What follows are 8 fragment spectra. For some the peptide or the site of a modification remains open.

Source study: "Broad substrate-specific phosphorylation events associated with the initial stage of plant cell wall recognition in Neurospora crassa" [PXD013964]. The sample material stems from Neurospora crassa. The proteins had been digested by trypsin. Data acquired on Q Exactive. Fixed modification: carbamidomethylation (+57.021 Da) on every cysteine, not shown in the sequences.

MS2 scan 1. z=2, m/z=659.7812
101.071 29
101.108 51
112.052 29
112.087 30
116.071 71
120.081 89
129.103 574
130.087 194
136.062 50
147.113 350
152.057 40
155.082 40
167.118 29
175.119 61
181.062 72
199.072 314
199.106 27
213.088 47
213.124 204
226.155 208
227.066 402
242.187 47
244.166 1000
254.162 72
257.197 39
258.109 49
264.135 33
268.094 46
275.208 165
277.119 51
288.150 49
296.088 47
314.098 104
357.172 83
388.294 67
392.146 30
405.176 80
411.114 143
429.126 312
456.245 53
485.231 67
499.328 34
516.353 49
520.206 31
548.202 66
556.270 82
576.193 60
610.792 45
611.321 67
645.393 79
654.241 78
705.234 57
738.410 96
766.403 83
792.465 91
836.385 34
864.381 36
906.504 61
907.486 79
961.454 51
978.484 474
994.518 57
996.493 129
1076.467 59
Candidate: (+42.01)-S(+79.97)DSDFEQIKK
Confidence in the match: confident, 98%
Alternatives: none
Peak identities:
101.071,immonium Q
101.108,immonium K
120.081,immonium F
129.103,y1-H2O
130.087,y1-NH3
147.113,y1
227.066,b2-H3PO4
257.197,y2-H2O
275.208,y2
314.098,b3-H3PO4
388.294,y3
392.146,int DFE
405.176,int FEQ
429.126,b4-H3PO4
499.328,y4-NH3
516.353,y4
520.206,int DFEQ
576.193,b5-H3PO4
610.792,precursor-H3PO4²⁺
645.393,y5
705.234,b6-H3PO4
792.465,y6
907.486,y7
994.518,y8

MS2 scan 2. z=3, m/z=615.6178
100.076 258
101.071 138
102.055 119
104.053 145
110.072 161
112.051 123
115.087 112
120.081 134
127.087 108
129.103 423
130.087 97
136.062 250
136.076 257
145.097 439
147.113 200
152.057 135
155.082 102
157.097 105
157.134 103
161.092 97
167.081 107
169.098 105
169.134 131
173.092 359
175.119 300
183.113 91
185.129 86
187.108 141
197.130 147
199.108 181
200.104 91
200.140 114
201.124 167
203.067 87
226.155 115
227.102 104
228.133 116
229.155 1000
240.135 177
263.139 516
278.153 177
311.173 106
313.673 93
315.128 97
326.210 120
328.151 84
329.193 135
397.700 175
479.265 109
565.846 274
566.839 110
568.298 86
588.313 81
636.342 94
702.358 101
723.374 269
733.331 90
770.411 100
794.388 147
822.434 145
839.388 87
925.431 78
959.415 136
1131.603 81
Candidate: TARPGS(+79.97)GQGMVSSASIMK
Confidence in the match: fairly confident, 85%
Alternatives: none
Peak identities:
101.071,immonium Q
104.053,immonium M
129.103,y1-H2O
130.087,y1-NH3
145.097,a2
147.113,y1
155.082,b2-H2O
173.092,b2
278.153,y2
329.193,b3
397.700,b9-H3PO4²⁺
636.342,y6
723.374,y7
794.388,b9-H3PO4
822.434,y8
925.431,b10-H3PO4

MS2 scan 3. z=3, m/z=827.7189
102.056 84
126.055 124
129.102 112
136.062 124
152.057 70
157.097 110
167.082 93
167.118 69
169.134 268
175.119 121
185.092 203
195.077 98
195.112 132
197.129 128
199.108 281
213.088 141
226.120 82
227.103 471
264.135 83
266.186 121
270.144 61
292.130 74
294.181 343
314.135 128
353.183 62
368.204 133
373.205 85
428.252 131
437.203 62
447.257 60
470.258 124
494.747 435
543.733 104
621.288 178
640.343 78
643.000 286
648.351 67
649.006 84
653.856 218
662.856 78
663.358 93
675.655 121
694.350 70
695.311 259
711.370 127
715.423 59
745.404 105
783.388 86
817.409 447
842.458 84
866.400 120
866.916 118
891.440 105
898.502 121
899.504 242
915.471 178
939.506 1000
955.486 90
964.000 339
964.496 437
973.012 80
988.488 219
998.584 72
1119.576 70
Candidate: (+42.01)-TSPEPPVPDDQRT(+79.97)PPPPTFAGR
Confidence in the match: fairly confident, 90%
Alternatives: none
Peak identities:
102.056,immonium E
175.119,y1
213.088,b2-H2O
294.181,int PPV
314.135,int SPE
373.205,y7²⁺
470.258,y9²⁺
621.288,int PPVPDD
648.351,y6
653.856,y12-H3PO4²⁺
711.370,y13-H3PO4²⁺
745.404,y7
817.409,y15-H3PO4²⁺
842.458,y8
866.400,y15²⁺
915.471,y17-H3PO4²⁺
939.506,y9
964.000,y18-H3PO4²⁺
964.496,y18-H3PO4²⁺ iso1

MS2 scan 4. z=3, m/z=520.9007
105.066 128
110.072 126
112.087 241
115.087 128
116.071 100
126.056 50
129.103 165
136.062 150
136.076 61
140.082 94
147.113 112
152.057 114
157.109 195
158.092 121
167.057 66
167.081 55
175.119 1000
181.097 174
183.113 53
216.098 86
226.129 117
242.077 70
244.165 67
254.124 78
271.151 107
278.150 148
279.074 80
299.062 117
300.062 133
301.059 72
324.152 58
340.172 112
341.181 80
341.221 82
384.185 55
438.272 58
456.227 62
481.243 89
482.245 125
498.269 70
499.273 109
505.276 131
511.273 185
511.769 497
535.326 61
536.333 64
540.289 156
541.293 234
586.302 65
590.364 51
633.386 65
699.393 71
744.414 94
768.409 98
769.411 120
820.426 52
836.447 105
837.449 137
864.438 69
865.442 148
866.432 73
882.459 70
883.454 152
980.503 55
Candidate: SQAS(+79.97)LDDSSSVTKR
Confidence in the match: doubtful, 25%
Alternatives: SQASLDDS(+79.97)SSVTKR (doubtful, 15%); SQASLDDSS(+79.97)SVTKR (doubtful, 10%)
The fragments leave the site open.
Peak identities (top candidate):
112.087,immonium R-NH3
157.109,y1-H2O
158.092,y1-NH3
175.119,y1
216.098,b2
590.364,y5

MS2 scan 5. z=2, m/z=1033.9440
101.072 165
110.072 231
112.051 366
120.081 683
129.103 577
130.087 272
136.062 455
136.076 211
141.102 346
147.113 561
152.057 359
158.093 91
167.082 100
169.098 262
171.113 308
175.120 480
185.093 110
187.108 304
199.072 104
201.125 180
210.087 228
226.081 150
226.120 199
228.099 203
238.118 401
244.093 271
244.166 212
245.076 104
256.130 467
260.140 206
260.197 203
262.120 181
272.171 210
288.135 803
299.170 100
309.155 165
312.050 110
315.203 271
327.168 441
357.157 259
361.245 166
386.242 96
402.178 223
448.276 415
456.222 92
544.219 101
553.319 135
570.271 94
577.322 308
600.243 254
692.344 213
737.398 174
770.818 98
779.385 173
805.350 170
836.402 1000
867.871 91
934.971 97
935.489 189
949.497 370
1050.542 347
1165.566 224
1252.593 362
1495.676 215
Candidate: VSS(+79.97)AFNESDTLGSDESTLK
Confidence in the match: fairly confident, 85%
Alternatives: VS(+79.97)SAFNESDTLGSDESTLK (doubtful, 15%)
The fragments leave the site open.
Peak identities (top candidate):
120.081,immonium F
129.103,y1-H2O
130.087,y1-NH3
147.113,y1
169.098,b2-H2O
171.113,int LG
187.108,b2
226.081,int NE-H2O
244.093,int NE
245.076,int DE
256.130,b3-H3PO4
260.197,y2
262.120,int FN
327.168,b4-H3PO4
361.245,y3
448.276,y4
577.322,y5
692.344,y6
779.385,y7
836.402,y8
949.497,y9
1050.542,y10
1165.566,y11
1252.593,y12
1495.676,y14

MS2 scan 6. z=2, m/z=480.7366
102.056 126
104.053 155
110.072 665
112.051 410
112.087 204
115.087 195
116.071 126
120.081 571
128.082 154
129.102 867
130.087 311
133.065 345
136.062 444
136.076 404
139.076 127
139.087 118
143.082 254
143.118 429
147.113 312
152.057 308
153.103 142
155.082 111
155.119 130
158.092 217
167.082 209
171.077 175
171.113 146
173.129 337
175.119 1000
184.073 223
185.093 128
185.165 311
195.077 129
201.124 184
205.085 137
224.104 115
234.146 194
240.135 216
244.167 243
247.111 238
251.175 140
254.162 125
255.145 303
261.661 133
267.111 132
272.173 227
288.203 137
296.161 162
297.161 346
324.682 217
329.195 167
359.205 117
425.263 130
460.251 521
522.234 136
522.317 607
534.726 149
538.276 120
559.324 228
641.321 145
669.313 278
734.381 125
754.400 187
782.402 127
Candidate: GLS(+79.97)TPHIR
Confidence in the match: tentative, 50%
Alternatives: GLST(+79.97)PHIR (tentative, 45%)
The fragments leave the site open.
Peak identities (top candidate):
110.072,immonium H
112.087,immonium R-NH3
143.118,a2
153.103,b2-H2O
158.092,y1-NH3
171.113,b2
175.119,y1
240.135,b3-H3PO4
261.661,y4²⁺
288.203,y2
425.263,y3
522.317,y4

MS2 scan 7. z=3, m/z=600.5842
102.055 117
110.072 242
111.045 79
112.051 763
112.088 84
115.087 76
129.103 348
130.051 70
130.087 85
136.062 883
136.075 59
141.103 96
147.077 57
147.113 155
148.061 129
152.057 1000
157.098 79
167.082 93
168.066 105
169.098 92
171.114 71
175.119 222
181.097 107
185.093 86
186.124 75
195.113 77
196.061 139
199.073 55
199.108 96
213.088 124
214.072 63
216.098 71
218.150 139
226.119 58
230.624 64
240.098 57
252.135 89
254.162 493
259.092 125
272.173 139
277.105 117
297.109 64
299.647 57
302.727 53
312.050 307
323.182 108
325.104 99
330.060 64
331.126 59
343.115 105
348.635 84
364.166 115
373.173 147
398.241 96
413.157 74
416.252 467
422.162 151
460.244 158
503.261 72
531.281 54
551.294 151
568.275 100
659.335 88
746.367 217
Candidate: RPS(+79.97)HS(+79.97)SELSGADPTAK
Confidence in the match: tentative, 55%
Alternatives: RPS(+79.97)HSS(+79.97)ELSGADPTAK (tentative, 40%)
The fragments leave the site open.
Peak identities (top candidate):
102.055,immonium E
110.072,immonium H
112.088,immonium R-NH3
129.103,y1-H2O
130.087,y1-NH3
147.113,y1
216.098,int SGA
218.150,y2
230.624,b4-H3PO4²⁺
254.162,b2
323.182,b3-H3PO4
331.126,int SGAD
398.241,y4-H2O
416.252,y4
422.162,b7-H3PO4²⁺
460.244,b4-H3PO4
531.281,y5
659.335,y7
746.367,y8

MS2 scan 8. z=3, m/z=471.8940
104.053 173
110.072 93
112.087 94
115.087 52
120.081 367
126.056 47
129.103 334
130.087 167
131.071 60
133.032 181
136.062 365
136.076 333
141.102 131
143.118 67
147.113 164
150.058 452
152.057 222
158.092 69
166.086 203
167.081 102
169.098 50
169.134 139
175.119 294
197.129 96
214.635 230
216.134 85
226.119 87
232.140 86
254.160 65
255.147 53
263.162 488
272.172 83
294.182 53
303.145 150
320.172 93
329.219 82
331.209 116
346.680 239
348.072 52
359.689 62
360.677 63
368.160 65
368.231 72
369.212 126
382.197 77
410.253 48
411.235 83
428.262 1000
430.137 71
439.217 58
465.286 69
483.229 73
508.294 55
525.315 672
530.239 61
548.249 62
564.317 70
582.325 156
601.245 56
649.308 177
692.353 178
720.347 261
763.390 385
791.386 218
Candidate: YRYPS(+79.97)AAPPVGR
Confidence in the match: confident, 99%
Alternatives: none
Peak identities:
112.087,immonium R-NH3
136.076,immonium Y
141.102,int AP-CO
158.092,y1-NH3
169.098,int AP
169.134,int PV-CO
175.119,y1
197.129,int PV
214.635,y4²⁺
232.140,y2
263.162,y5²⁺
294.182,int PPV
303.145,b2-NH3
320.172,b2
331.209,y3
360.677,b6-H3PO4²⁺
410.253,y4-H2O
411.235,y4-NH3
428.262,y4
525.315,y5
649.308,b5-H3PO4
720.347,b6-H3PO4
791.386,b7-H3PO4